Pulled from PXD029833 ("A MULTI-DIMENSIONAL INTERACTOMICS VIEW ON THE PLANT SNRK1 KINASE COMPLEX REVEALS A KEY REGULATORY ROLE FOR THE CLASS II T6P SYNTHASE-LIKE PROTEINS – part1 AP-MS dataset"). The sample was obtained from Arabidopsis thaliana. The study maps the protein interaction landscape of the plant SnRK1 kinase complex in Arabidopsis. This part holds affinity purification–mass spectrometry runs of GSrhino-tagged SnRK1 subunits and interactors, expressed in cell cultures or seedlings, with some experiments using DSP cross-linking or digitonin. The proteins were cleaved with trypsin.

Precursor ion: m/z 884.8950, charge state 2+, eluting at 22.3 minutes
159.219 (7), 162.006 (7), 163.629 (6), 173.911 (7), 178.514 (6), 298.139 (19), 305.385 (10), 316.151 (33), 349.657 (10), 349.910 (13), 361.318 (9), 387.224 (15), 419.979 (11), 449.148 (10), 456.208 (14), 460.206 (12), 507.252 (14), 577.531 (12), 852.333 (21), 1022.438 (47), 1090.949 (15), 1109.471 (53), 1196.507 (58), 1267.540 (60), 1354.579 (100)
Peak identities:
507.252  y5
852.333  y8
1022.438  y10
1109.471  y11
1196.507  y12
1267.540  y13
1354.579  y14
316.151  b3
298.139  b3-H2O
Putative IDs:
- ISDVSASSGLDDDTSGSR (0.90)
Mass error: -0.2 ppm; Matched intensity: 71%; Cleavages seen: 8 of 17; Neutral mass: 1767.775 Da